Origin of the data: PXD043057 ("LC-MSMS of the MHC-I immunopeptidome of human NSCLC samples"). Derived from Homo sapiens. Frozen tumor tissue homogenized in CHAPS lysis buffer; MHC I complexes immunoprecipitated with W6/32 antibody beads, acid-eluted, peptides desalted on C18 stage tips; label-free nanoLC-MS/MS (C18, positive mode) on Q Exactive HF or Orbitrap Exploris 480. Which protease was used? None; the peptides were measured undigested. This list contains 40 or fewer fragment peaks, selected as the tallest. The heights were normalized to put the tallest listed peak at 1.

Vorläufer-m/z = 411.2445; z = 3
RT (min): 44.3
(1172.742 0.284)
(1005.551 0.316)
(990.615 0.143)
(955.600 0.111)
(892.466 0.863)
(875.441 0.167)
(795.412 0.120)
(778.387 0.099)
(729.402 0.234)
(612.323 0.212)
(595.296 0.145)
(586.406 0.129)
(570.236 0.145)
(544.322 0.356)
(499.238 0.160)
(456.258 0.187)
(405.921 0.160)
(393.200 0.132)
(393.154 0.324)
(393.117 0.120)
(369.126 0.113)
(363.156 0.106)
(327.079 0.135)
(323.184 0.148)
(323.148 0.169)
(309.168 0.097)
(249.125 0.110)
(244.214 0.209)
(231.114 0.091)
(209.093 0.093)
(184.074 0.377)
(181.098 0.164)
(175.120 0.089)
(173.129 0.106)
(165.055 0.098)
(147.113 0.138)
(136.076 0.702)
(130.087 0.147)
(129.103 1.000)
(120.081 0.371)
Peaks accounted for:
y1: 147.113
b4: 456.258
y1-H2O: 129.103
y1-NH3: 130.087
y5-NH3: 544.322
Assignment: RLADKSVLVCK [0.60] or anything else [0.40]
Precursor neutral mass: 1230.712 Da